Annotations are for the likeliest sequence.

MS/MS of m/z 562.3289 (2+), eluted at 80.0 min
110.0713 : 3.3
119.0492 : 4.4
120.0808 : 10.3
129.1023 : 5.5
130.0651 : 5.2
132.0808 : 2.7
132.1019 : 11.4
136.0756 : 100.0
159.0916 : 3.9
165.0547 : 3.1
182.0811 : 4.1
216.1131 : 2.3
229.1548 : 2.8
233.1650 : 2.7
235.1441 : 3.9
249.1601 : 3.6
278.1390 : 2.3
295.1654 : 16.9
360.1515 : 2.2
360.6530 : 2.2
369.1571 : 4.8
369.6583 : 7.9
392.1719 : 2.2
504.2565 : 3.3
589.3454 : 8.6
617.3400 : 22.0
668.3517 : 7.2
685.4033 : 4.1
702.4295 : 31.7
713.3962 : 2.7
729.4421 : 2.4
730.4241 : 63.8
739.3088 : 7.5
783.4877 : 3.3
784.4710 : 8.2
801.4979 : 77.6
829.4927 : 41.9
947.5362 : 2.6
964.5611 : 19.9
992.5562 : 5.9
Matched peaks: Y immonium at 136.0756; a(7) at 801.4979; b(6) at 730.4241; b(7) at 829.4927; a(6) at 702.4295; b(5) at 617.3400; a(8) at 964.5611; y(2) at 295.1654; y(1) at 132.1019; a(5) at 589.3454; b(8) at 992.5562; b(4) at 504.2565; b(6)-17 at 713.3962
Candidates, best first:
* RPYSLLVYI	99%
Modifications: none | Precursor neutral mass: 1122.643 Da | Stretches of unproven order: R1-S4

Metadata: The sample material stems from Homo sapiens. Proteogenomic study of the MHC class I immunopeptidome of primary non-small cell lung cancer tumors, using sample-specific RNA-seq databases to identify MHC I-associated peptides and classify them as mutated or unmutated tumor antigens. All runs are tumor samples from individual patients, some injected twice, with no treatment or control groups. Sample details: material: lung tumor tissue; clinical group: non-small cell lung carcinoma; extract: MHC class I immunoprecipitation (W6/32), eluted peptides. No protease digestion was performed before the peptides were measured. Spectra from orbitrap.